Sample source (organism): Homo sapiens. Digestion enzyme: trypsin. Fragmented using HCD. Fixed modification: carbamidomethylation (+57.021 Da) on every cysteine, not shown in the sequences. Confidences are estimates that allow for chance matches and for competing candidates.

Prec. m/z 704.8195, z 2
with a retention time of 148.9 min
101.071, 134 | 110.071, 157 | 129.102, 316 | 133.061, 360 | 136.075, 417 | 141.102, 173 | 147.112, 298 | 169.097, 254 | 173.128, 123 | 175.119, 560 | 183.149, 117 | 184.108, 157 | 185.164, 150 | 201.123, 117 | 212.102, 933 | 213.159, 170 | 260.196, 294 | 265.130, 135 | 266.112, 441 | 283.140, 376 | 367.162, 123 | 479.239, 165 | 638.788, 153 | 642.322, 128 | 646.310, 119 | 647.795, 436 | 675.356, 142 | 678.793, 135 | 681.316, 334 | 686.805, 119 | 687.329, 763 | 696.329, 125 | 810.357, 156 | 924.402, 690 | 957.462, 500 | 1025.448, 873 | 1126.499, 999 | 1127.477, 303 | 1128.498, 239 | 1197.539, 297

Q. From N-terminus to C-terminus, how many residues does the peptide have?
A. Residue count: 12.

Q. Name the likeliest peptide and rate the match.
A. NPATTNQ[+0.9840]TEFER
Chance of being right: 95%

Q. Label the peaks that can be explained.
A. 175.12 is y1+; 681.32 is y5+; 810.36 is y6+; 924.40 is y7+; 1025.45 is y8+; 1126.50 is y9+; 1197.54 is y10+; 647.80 is y11++; 212.10 is b2+; 283.14 is b3+; 638.79 is y11-H2O++; 265.13 is b3-H2O+; 266.11 is b3-NH3+; 367.16 is b4-NH3+; 184.11 is a2+; 141.10 is int. PA-CO; 169.10 is int. PA

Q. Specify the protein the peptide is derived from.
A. Cyclin-dependent kinase 9 (CDK9, P50750), residues 359 to 370.

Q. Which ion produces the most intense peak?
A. The ion at m/z 1126.499 is y9+, corresponding to the last 9 residues (TTNQTEFER), charge 1+.